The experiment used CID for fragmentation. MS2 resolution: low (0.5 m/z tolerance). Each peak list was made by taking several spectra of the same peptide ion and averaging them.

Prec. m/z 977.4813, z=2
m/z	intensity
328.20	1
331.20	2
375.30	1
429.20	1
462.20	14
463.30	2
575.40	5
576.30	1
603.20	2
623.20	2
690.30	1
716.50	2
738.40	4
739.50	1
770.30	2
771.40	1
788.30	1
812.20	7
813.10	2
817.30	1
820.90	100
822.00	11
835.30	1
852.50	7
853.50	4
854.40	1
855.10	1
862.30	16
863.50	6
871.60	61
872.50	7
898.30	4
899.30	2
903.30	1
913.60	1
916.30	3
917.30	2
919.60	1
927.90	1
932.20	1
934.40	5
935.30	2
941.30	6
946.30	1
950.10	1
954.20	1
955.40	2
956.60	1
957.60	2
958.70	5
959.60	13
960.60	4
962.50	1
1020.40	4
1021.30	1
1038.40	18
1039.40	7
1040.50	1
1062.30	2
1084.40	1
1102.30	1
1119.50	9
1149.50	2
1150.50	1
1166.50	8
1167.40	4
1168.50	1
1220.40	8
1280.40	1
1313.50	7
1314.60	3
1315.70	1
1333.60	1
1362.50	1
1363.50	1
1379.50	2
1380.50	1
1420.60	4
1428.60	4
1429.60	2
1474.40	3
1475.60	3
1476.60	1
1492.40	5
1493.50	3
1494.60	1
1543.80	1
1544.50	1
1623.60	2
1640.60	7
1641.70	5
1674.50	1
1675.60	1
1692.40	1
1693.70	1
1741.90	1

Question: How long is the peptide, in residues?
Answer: The peptide is 17 residues long.

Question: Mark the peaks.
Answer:
  462.20 y4+
  575.40 y5+ +I
  738.40 y6+ +Y
  852.50 y7+ +N
  1038.40 y9+ +GE
  1166.50 y10+ +Q
  1313.50 y11+ +F
  1428.60 y12+ +D
  1640.60 y14+ +PD
  820.90 y14++
  871.60 y15++ +T
  916.30 b8+
  1020.40 y9-H2O+
  862.30 y15-H2O++
  623.20 b6-H2O+
  770.30 b7-H2O+
  898.30 b8-H2O+
  955.40 b9-H2O+
  1475.60 b13-NH3+
  463.30 y4+ M+1
  576.30 y5+ M+1
  739.50 y6+ M+1
  771.40 b7-H2O+ M+1
  853.50 y7+ M+1
  917.30 b8+ M+1
  956.60 b9-H2O+ M+1
  1021.30 y9-H2O+ M+1
  1039.40 y9+ M+1
  1167.40 y10+ M+1
  1314.60 y11+ M+1
  1429.60 y12+ M+1
  1476.60 b13-NH3+ M+1
  1641.70 y14+ M+1

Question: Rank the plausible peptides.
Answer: VLTPDDFQGENYISLSR
Est. probability: 0.99

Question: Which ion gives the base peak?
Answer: The signal at m/z 820.90 corresponds to y14++, namely the last 14 residues (PDDFQGENYISLSR), charge 2+.

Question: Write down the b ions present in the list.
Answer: b8.

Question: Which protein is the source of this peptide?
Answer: Transcriptional activator protein LysR (lysR, P03030), residues 183 to 199.